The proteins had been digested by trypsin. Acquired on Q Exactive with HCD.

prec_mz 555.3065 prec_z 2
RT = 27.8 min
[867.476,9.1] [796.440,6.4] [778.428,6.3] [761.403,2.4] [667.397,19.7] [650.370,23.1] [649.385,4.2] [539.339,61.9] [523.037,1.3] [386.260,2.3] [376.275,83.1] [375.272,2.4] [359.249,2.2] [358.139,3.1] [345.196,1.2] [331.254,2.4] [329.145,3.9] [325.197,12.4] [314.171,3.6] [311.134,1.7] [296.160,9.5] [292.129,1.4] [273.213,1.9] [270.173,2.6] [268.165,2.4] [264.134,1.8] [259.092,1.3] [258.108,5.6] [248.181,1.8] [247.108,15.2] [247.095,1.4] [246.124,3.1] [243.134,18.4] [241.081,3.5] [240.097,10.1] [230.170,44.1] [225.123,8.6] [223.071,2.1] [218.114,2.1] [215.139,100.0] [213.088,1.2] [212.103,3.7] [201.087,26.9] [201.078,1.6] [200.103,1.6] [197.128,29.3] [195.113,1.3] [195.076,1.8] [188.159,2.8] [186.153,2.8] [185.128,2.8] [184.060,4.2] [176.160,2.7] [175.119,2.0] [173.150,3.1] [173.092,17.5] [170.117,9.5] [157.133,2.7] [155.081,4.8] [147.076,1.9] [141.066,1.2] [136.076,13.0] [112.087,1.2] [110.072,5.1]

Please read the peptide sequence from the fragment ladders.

The precursor, m/z 555.3065 with charge state 2+, has neutral mass 1108.598 Da.

In the y series, reading runs from the C-terminus and begins at water plus a proton (19.018):
y1 376.275: +357.257 = K(+229.16)
y2 539.339: +163.064 = Y
y3 667.397: +128.058 = Q
y4 796.440: +129.043 = E
y5 867.476: +71.036 = A
Between the last y ion and the whole peptide (MH+): 242.13 = a gap, perhaps E + L/I

b series, read from the N-terminus, beginning at a proton (1.007):
b2 243.134: +242.127 = a gap, perhaps E + L/I
b3 314.171: +71.037 = A

What the steps support is <242.127>AEQYK[TMT6plex]; they leave the rest open.

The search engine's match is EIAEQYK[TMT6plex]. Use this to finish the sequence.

EI accounts for the 242.127 gap (calc. 242.127).
Whole peptide: calculated 1108.597 Da, measured 1108.598.

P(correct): 99%
Peak identities:
mz,ion
376.28,y1
539.34,y2
667.40,y3
796.44,y4
867.48,y5
243.13,b2
314.17,b3
359.25,y1-17
649.39,y3-18
650.37,y3-17
778.43,y4-18
225.12,b2-18
296.16,b3-18
215.14,a2
157.13,int. IA-28
173.09,int. AE-28
185.13,int. IA
201.09,int. AE
240.10,int. EQ-18
258.11,int. EQ
264.13,int. QY-28
292.13,int. QY
311.13,int. AEQ-18
329.15,int. AEQ
136.08,Imm-Y
230.17,whole tag